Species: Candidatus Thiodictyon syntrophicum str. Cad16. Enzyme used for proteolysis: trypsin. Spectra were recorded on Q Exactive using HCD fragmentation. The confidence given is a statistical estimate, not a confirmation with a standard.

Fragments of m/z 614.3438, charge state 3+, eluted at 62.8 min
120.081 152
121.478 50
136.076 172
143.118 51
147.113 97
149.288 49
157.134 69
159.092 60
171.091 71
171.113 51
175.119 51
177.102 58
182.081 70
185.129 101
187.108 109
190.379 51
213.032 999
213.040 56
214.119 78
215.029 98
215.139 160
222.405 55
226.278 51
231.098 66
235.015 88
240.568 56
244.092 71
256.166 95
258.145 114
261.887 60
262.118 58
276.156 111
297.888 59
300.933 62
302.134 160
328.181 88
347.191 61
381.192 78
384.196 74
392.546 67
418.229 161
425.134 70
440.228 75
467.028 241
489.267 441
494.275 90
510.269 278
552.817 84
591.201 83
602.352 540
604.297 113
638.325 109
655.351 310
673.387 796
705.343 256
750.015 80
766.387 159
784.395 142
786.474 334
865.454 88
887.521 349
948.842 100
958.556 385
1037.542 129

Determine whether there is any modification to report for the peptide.
No modifications to list.

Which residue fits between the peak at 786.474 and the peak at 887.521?
A gap of 101.047 fits threonine (T), residue mass 101.048.

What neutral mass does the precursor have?
1840.010 Da, where the mass equals 3 times (m/z − 1.00728).

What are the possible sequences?
EELRQQVATLAIAAAEK
Estimated confidence: 0.99

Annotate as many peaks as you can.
[(147.113, "y1"), (276.156, "y2"), (347.191, "y3"), (418.229, "y4"), (489.267, "y5"), (602.352, "y6"), (673.387, "y7"), (786.474, "y8"), (887.521, "y9"), (958.556, "y10"), (784.395, "b6"), (258.145, "y2-H2O"), (510.269, "b4-H2O"), (638.325, "b5-H2O"), (766.387, "b6-H2O"), (865.454, "b7-H2O"), (1037.542, "b9-H2O"), (231.098, "a2"), (143.118, "int VA-CO"), (157.134, "int LA-CO"), (171.113, "int VA"), (185.129, "int LA"), (214.119, "int AAA"), (215.139, "int TL"), (256.166, "int AIA")]